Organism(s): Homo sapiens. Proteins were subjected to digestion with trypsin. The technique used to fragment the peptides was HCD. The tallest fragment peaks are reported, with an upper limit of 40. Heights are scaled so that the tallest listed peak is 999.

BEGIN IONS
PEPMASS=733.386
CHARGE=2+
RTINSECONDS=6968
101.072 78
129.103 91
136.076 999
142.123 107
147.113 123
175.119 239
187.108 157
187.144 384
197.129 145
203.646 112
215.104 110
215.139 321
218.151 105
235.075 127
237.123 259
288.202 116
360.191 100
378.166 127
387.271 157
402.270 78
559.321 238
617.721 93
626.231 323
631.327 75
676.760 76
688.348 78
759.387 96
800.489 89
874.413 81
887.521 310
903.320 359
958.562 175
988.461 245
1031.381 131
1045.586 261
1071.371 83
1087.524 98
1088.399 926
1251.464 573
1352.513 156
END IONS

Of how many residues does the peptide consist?
Peptide length = 15 residues.

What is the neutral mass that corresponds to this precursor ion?
1464.757 Da, found by subtracting 1.00728 from the m/z and multiplying the difference by 2.

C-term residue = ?
Lysine, i.e. K.

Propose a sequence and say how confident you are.
VSSM(+15.99)SASADVLALAK (confidence 99%)

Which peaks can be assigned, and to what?
y9 887.521
y11 1045.586
y10 958.562
b2 187.108
y1 147.113
y2 218.151
y1-H2O 129.103
y8 800.489
y4 402.270
y13-H2O²⁺ 631.327

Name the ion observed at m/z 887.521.
Ion y9 is the peak at m/z 887.521: the last 9 residues (SADVLALAK), charge 1+.

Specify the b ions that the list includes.
b2.

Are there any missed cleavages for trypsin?
There are none.

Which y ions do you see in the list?
y1, y2, y4, y8, y9, y10 and y11.